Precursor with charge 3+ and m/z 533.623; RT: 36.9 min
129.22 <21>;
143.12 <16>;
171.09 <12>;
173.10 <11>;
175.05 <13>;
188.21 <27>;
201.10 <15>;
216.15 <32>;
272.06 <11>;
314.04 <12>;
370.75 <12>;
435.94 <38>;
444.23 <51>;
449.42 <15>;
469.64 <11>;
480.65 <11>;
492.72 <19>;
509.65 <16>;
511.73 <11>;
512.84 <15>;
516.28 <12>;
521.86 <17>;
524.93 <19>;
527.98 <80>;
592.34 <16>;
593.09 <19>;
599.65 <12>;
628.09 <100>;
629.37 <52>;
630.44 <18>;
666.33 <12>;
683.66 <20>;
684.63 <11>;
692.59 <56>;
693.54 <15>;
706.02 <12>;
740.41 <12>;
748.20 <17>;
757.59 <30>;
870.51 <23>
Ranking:
1. NTEAEALLQGKPATR [confident]
PTMs: none
Chemical formula: C67H115N21O24
Monoisotopic mass: 1597.8424 Da
Share of listed intensity explained: 45%
Observed mass: 1597.847 Da
Stretches of unproven order: N1-T2, E5-L7, L8-Q9, G10-K11, P12-T14
Fragment matches:
129.22 <21> <unassigned>;
143.12 <16> <unassigned>;
171.09 <12> <unassigned>;
173.10 <11> <unassigned>;
175.05 <13> <y1>;
188.21 <27> <unassigned>;
201.10 <15> <unassigned>;
216.15 <32> <b2>;
272.06 <11> <unassigned>;
314.04 <12> <unassigned>;
370.75 <12> <unassigned>;
435.94 <38> <y8++>;
444.23 <51> <y4>;
449.42 <15> <unassigned>;
469.64 <11> <unassigned>;
480.65 <11> <unassigned>;
492.72 <19> <unassigned>;
509.65 <16> <unassigned>;
511.73 <11> <unassigned>;
512.84 <15> <unassigned>;
516.28 <12> <unassigned>;
521.86 <17> <unassigned>;
524.93 <19> <unassigned>;
527.98 <80> <unassigned>;
592.34 <16> <y11++>;
593.09 <19> <unassigned>;
599.65 <12> <unassigned>;
628.09 <100> <y12++>;
629.37 <52> <y6>;
630.44 <18> <y6 13C>;
666.33 <12> <unassigned>;
683.66 <20> <unassigned>;
684.63 <11> <unassigned>;
692.59 <56> <y13++>;
693.54 <15> <unassigned>;
706.02 <12> <unassigned>;
740.41 <12> <y7-NH3>;
748.20 <17> <unassigned>;
757.59 <30> <unassigned>;
870.51 <23> <y8>

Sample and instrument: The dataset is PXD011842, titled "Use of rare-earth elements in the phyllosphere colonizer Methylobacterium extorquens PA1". Material from Methylorubrum extorquens PA1 was analysed. Conditions of this sample: strain: PA1; material: bacterial cells; setting: in planta (Arabidopsis thaliana phyllosphere). Proteolytic enzyme: trypsin. For these measurements the instrument was Orbitrap Fusion and fragmentation was done by HCD. Fragment m/z values are accurate only to about 0.5.